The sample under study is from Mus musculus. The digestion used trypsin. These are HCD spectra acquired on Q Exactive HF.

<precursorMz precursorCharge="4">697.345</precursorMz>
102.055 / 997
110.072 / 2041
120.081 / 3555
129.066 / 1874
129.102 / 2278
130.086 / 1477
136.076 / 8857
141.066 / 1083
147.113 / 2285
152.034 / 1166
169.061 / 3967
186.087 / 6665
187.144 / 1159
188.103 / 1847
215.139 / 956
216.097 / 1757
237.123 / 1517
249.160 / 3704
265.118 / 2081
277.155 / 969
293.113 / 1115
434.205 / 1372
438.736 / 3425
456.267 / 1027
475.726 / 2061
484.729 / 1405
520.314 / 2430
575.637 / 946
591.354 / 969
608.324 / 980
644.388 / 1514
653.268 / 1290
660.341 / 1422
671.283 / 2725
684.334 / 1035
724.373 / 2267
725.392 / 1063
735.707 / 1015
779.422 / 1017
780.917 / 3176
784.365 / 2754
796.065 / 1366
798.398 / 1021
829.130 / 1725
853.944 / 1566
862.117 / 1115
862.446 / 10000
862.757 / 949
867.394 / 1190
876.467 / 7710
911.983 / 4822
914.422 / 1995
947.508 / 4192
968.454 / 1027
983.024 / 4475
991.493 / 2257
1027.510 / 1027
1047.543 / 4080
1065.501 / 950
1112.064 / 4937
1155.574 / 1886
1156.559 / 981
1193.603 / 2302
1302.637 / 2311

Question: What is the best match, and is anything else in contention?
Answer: GQNTYEEAAVYIQRQFEDLNRNK
Probability correct: 0.99
Runners-up: nothing close

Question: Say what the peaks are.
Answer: 102.055 imm(E) | 120.081 imm(F) | 129.102 y1-18 | 130.086 y1-17 | 136.076 imm(Y) | 147.113 y1 | 169.061 b2-17 | 186.087 b2 | 188.103 internal NT-28 | 216.097 internal NT | 237.123 internal TY-28 | 265.118 internal TY | 293.113 internal YE | 608.324 y14^3 | 644.388 y5 | 660.341 y10^2 | 724.373 y11^2 | 780.917 y12^2 | 796.065 y19^3 | 853.944 y13-17^2 | 862.446 y13^2 | 911.983 y14^2 | 947.508 y15^2 | 983.024 y16^2 | 1047.543 y17^2 | 1112.064 y18^2 | 1193.603 y19^2 | 1302.637 y10-17
Likely also present: LYGADGLVFGALTEDGHIDK, charge 3, m/z 697.68; its peaks: 277.155 b2 | 684.334 y6 | 914.422 y8 | 1027.510 y9 | 1155.574 y11